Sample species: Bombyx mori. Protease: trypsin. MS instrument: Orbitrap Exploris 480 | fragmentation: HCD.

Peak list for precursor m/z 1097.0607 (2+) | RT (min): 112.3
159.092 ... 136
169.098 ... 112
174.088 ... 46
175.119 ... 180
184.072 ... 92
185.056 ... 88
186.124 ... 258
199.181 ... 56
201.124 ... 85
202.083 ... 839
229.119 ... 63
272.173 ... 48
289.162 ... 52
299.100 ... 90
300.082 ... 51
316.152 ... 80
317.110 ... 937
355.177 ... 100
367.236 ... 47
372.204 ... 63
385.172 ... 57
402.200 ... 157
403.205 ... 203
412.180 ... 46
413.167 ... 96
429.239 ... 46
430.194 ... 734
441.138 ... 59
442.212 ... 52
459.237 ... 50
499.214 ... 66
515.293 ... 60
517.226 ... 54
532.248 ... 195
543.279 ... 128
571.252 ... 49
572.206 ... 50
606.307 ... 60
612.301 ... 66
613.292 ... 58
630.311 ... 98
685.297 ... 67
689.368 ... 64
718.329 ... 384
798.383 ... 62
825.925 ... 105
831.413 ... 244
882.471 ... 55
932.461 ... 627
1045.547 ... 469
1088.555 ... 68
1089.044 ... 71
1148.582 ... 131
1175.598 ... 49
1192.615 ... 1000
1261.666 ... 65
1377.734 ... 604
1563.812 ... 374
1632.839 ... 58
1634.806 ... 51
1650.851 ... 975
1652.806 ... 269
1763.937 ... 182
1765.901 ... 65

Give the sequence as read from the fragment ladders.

The precursor, m/z 1097.0607 with charge state 2+, has neutral mass 2192.107 Da.

y series (read from the C-terminus; start 19.018, water plus a proton):
y1 175.119: +156.101 = R
y2 289.162: +114.043 = N
y3 403.205: +114.043 = N
y4 532.248: +129.043 = E
y5 718.329: +186.081 = W
y6 831.413: +113.084 = L/I
y7 932.461: +101.048 = T
y8 1045.547: +113.086 = L/I
y9 1192.615: +147.068 = F
y10 1377.734: +185.119 = K(+57.02)
y11 1563.812: +186.078 = W
y12 1650.851: +87.039 = S
y13 1763.937: +113.086 = L/I
Subtracting the last y ion from MH+: 429.18 = a gap that this step does not resolve

b ions read from the N-terminal end; the starting point is a proton (1.007):
b2 202.083: +201.076 = a gap, perhaps N + S
b3 317.110: +115.027 = D
b4 430.194: +113.084 = L/I
b5 543.279: +113.085 = L/I
b6 630.311: +87.032 = S
b? 1148.582: +518.271 = a gap that this step does not resolve
b? 1261.666: +113.084 = L/I

From these steps alone: <201.076>DLLSWK[Carbamidomethyl]FLTLWENNR. L stands for leucine or isoleucine, which have the same mass.

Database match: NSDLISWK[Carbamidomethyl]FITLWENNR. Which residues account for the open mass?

Gap 201.076 -> NS (201.075)
Calculated mass 2192.101 Da; observed 2192.107 Da.

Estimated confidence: probable
Annotation:
ion	m/z
y1	175.119
y2	289.162
y3	403.205
y4	532.248
y5	718.329
y6	831.413
y7	932.461
y8	1045.547
y9	1192.615
y10	1377.734
y10++	689.368
y11	1563.812
y12	1650.851
y12++	825.925
y13	1763.937
y13++	882.471
b2	202.083
b3	317.110
b4	430.194
b5	543.279
b6	630.311
b9	1148.582
b10	1261.666
y9-NH3	1175.598
y12-H2O	1632.839
b2-H2O	184.072
b2-NH3	185.056
b3-H2O	299.100
b3-NH3	300.082
b4-H2O	412.180
b4-NH3	413.167
b6-H2O	612.301
b7-H2O	798.383
a2	174.088
a4	402.200
precursor-NH3++	1088.555
internal IS	201.124
internal DL	229.119
internal SDL	316.152
internal WK[Carbamidomethyl]	372.204
internal SDLI	429.239
internal SWK[Carbamidomethyl]	459.237
internal SWK[Carbamidomethyl]F	606.307
Imm-W	159.092